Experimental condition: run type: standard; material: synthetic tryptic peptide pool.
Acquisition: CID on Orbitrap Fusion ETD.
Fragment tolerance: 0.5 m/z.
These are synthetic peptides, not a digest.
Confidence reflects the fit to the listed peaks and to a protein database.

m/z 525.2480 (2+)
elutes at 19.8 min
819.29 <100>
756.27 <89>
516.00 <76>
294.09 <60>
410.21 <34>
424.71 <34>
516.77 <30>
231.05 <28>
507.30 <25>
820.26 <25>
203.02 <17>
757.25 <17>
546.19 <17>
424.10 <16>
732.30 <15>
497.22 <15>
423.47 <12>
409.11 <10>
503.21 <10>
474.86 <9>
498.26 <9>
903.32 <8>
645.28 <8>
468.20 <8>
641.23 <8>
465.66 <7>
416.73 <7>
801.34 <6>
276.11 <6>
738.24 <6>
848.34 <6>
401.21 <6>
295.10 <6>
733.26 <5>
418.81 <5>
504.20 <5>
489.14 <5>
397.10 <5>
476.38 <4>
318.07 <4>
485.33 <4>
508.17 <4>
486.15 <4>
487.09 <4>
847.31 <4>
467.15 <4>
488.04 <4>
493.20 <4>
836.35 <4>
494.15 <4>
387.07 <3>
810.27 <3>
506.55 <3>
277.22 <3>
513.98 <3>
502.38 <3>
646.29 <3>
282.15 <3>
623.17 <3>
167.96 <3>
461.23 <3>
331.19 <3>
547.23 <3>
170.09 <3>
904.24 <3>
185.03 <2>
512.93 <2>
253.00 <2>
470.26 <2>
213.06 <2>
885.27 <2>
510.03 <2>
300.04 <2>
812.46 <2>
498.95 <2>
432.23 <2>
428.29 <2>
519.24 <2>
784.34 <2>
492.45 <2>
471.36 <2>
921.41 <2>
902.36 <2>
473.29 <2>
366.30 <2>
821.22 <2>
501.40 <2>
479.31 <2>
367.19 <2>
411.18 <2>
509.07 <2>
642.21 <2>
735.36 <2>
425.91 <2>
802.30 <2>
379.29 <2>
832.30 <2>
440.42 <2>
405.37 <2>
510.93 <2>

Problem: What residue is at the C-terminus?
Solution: Lysine [K].

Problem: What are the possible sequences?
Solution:
  TESSVHDFK, probability 0.99

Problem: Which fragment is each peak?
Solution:
- y7, 819.29
- b7, 756.27
- prec-H2O++, 516.00
- y2, 294.09
- y7++, 410.21
- b2, 231.05
- y7 M+1, 820.26
- a2, 203.02
- b7 M+1, 757.25
- y4, 546.19
- y6, 732.30
- y3, 409.11
- y8++, 474.86
- b8, 903.32
- y5, 645.28
- b6, 641.23
- y7-H2O, 801.34
- y2-H2O, 276.11
- b7-H2O, 738.24
- y6 M+1, 733.26
- b5, 504.20
- b3, 318.07
- b4-H2O, 387.07
- y5 M+1, 646.29
- b6-H2O, 623.17
- y4 M+1, 547.23
- b8 M+1, 904.24
- b2-H2O, 213.06
- b8-H2O, 885.27
- b3-H2O, 300.04
- b6 M+1, 642.21

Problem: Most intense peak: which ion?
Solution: At m/z 819.29: y7, corresponding to the last 7 residues (SSVHDFK), charge 1+.

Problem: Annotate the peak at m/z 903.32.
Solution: It is b8 at m/z 903.32: the first 8 residues (TESSVHDF), charge 1+.

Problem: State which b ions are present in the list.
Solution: b2, b3, b5, b6, b7 and b8.